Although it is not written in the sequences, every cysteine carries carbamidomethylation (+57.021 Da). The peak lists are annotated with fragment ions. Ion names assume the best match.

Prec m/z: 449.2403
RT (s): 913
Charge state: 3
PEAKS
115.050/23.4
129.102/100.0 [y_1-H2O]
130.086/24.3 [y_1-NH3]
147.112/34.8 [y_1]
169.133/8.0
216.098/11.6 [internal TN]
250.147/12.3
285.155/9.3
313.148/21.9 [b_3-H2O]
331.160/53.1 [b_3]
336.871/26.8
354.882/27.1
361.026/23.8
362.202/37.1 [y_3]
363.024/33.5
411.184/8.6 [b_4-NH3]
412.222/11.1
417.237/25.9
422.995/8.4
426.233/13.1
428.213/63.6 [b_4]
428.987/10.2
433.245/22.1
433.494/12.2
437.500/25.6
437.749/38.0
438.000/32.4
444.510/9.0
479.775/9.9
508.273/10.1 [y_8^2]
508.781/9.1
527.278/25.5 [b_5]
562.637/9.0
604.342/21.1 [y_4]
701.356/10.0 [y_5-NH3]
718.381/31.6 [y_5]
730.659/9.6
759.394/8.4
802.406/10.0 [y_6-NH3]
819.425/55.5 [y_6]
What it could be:
* KSDPVTNK(gg)SQK [firm, 99%]
Matched intensity: 55%
Backbone bonds with an ion: 7 of 10
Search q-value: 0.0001
Species: Mus musculus

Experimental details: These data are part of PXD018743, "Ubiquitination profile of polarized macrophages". Sample from Mus musculus. Sample conditions: material: macrophages; treatment: lipopolysaccharide; extract: K-ε-GG ubiquitin remnant peptide enrichment. enzyme=trypsin. Run on Q Exactive, fragmented with HCD.